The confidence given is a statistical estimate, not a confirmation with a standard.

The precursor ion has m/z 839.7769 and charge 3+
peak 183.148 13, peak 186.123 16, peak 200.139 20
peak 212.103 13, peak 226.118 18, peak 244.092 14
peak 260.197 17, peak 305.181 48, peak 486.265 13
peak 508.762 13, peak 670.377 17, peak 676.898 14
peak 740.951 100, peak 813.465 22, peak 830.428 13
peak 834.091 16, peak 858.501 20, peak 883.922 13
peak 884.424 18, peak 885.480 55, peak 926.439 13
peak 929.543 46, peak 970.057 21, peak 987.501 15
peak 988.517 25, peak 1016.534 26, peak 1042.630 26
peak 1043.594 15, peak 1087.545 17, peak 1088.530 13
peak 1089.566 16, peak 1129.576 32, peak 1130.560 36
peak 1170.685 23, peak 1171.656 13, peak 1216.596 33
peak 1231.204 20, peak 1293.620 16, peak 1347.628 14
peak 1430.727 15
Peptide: RLTDLASQMAEMQLAELRAEIK
Probability correct: 99%
Other candidates: none
Molecular formula: C106H185N31O35S2 | Theoretical neutral mass: 2516.3091 Da | Precursor mass error: -0.1 ppm | Share of listed intensity explained: 44% | Backbone bonds with an ion: 12 of 21 | Protein's organism: Mus musculus | Measured neutral mass: 2516.309 Da | Order taken from the database: R1-T3, L5-A6, S7-Q8, E16-E20, I21-K22
Ion assignments:
peak 183.148 13 [unassigned], peak 186.123 16 [b3^2+], peak 200.139 20 [unassigned]
peak 212.103 13 [unassigned], peak 226.118 18 [unassigned], peak 244.092 14 [unassigned]
peak 260.197 17 [y2], peak 305.181 48 [unassigned], peak 486.265 13 [b4]
peak 508.762 13 [b9^2+], peak 670.377 17 [b6], peak 676.898 14 [unassigned]
peak 740.951 100 [unassigned], peak 813.465 22 [unassigned], peak 830.428 13 [b15^2+]
peak 834.091 16 [parent-17^3+], peak 858.501 20 [y7], peak 883.922 13 [unassigned]
peak 884.424 18 [unassigned], peak 885.480 55 [b8], peak 926.439 13 [unassigned]
peak 929.543 46 [y8], peak 970.057 21 [unassigned], peak 987.501 15 [unassigned]
peak 988.517 25 [unassigned], peak 1016.534 26 [b9], peak 1042.630 26 [y9]
peak 1043.594 15 [unassigned], peak 1087.545 17 [b10], peak 1088.530 13 [unassigned]
peak 1089.566 16 [unassigned], peak 1129.576 32 [b20^2+], peak 1130.560 36 [unassigned]
peak 1170.685 23 [y10], peak 1171.656 13 [unassigned], peak 1216.596 33 [b11]
peak 1231.204 20 [unassigned], peak 1293.620 16 [unassigned], peak 1347.628 14 [b12]
peak 1430.727 15 [unassigned]

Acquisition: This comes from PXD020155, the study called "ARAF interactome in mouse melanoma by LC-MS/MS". Derived from Mus musculus. Proteins were digested with trypsin. Instrument and fragmentation method: Q Exactive HF-X, HCD.